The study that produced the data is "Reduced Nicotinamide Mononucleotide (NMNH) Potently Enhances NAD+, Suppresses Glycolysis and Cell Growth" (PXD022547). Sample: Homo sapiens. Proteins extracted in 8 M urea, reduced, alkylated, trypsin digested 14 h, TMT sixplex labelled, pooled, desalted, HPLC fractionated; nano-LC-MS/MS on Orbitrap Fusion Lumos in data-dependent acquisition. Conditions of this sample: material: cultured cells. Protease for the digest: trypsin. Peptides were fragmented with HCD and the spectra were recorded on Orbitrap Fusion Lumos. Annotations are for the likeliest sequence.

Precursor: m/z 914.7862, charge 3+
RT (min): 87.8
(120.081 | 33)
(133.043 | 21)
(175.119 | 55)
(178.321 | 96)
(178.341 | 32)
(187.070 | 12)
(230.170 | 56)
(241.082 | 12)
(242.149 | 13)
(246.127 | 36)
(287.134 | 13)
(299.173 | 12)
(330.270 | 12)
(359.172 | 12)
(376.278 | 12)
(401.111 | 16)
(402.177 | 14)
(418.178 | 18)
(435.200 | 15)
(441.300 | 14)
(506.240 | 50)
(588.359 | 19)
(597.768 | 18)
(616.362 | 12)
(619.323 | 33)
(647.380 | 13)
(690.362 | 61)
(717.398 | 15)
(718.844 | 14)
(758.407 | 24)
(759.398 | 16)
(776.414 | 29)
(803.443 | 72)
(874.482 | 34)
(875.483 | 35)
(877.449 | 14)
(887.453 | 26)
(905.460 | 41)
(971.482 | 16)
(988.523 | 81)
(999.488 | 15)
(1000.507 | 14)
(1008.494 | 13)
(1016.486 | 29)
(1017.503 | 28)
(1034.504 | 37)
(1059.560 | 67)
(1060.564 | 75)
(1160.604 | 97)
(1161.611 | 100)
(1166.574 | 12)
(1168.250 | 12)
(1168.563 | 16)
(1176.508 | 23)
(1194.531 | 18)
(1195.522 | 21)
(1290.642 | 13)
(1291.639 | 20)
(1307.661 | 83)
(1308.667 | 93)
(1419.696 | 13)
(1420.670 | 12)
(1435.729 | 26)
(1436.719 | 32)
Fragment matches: y1 175.119 | y3 435.200 | y4 506.240 | y5 619.323 | y6 690.362 | y7 803.443 | y8 874.482 | y9 988.523 | y10 1059.560 | y11 1160.604 | y12 1307.661 | y13 1435.729 | b2 187.070 | b5 776.414 | b6 905.460 | b7 1034.504 | b8 1194.531 | b8^2 597.768 | y2-17 287.134 | y3-17 418.178 | y9-17 971.482 | y12-17 1290.642 | b5-18 758.407 | b5-17 759.398 | b6-18 887.453 | b7-18 1016.486 | b8-18 1176.508 | internal-LQ 242.149 | internal-NAL 299.173 | internal-C[+57.0215]LQ 402.177 | internal-TK[+229.1629]EE 717.398 | immonium F 120.081 | immonium C(cam) 133.043 | cleaved tag 230.170 | y8 iso1 875.483 | y10 iso1 1060.564 | y11 iso1 1161.611 | y12-17 iso1 1291.639 | y12 iso1 1308.667
Call: EGMTK[+229.1629]EEC[+57.0215]LQFTANALALAMER 99%
Modified residues: a TMT 6/10/11-plex tag on K5 and carbamidomethylation on C8
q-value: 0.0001
Order not shown by the fragments: E1-G2, M3-K5, M20-E21